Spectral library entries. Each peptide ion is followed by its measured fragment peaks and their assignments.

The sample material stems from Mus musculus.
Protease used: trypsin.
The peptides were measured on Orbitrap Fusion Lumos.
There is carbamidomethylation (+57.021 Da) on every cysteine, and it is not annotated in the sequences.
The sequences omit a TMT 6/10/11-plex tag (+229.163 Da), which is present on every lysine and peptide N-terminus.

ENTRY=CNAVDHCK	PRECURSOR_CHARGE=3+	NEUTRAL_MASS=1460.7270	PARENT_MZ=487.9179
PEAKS
* [175.1193,30.4]
* [188.1600,9.1]
* [227.1142,10.9]
* [230.1148,8.0]
* [230.1706,100.0] <cleaved tag>
* [245.9826,10.3]
* [248.1812,28.1]
* [304.1620,9.3]
* [337.1868,8.5] <y3++>
* [341.2039,10.6]
* [351.7319,9.5]
* [355.2012,16.8]
* [376.2763,73.8] <y1>
* [381.1987,8.6]
* [389.7121,37.3]
* [433.2977,8.9]
* [455.2787,25.2]
* [461.2823,20.3]
* [472.7623,8.4]
* [477.2331,14.8]
* [490.3194,9.2]
* [504.2444,37.4] <b2>
* [536.3070,53.7] <y2>
* [547.2868,14.4] <a3>
* [575.2816,30.3] <b3>
* [586.4129,25.0]
* [603.3521,10.9]
* [603.8510,15.3]
* [653.3824,14.4]
* [673.3657,8.9] <y3>
* [688.3292,12.0]
* [689.4046,8.9]
* [705.3808,17.9]
* [725.4403,8.6]
* [789.3766,35.9] <b5>
* [817.4003,8.2]
* [817.4606,9.7]
* [818.3974,11.7]
* [818.4590,17.7]
* [820.4101,8.6]
$$$$
Assignment confidence: confident, 99%